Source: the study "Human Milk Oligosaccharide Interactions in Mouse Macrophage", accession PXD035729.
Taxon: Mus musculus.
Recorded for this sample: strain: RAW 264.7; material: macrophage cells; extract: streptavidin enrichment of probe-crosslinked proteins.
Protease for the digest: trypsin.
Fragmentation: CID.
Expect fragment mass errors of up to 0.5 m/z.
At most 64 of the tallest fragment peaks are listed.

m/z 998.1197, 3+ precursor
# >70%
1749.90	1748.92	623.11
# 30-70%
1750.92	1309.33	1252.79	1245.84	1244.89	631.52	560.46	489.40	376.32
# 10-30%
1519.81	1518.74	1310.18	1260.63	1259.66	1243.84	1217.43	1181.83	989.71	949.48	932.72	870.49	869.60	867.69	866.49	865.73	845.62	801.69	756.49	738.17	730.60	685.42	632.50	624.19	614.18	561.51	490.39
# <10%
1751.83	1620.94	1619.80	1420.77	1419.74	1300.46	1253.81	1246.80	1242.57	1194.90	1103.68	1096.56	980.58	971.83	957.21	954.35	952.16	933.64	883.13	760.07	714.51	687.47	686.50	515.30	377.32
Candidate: MTEQPMM[+15.9949]C[+57.0215]AYC[+57.0215]VTEPSAGSDVAAIK[+229.1629]
Certainty: about even
Also possible: MTEQPM[+15.9949]MC[+57.0215]AYC[+57.0215]VTEPSAGSDVAAIK[+229.1629] [about even]; M[+15.9949]TEQPMMC[+57.0215]AYC[+57.0215]VTEPSAGSDVAAIK[+229.1629] [less likely]
Protein: Medium-chain specific acyl-CoA dehydrogenase, mitochondrial (Acadm, P45952) | Residues: 149-173 | Measured neutral mass: 2991.337 Da
Peak assignments (top candidate): 376.32 [y1], 377.32 [y1 13C], 489.40 [y2], 560.46 [y3], 561.51 [y3 13C], 623.11 [y11^2], 631.52 [y4], 632.50 [y4 13C], 687.47 [y12^2], 730.60 [y5], 738.17 [y13^2], 760.07 [b12^2], 801.69 [b13-H2O^2], 845.62 [y6], 932.72 [y7], 933.64 [y7 13C], 971.83 [y8-H2O], 989.71 [y8], 1096.56 [b9], 1181.83 [b21^2], 1194.90 [y20-H2O^2], 1217.43 [b22^2], 1242.57 [b10-NH3], 1244.89 [y11], 1245.84 [y11 13C], 1259.66 [b10], 1260.63 [b10 13C], 1300.46 [b24-H2O^2], 1309.33 [b24^2], 1419.74 [b11], 1420.77 [b11 13C], 1518.74 [b12], 1619.80 [b13], 1620.94 [b13 13C], 1748.92 [b14], 1749.90 [b14 13C]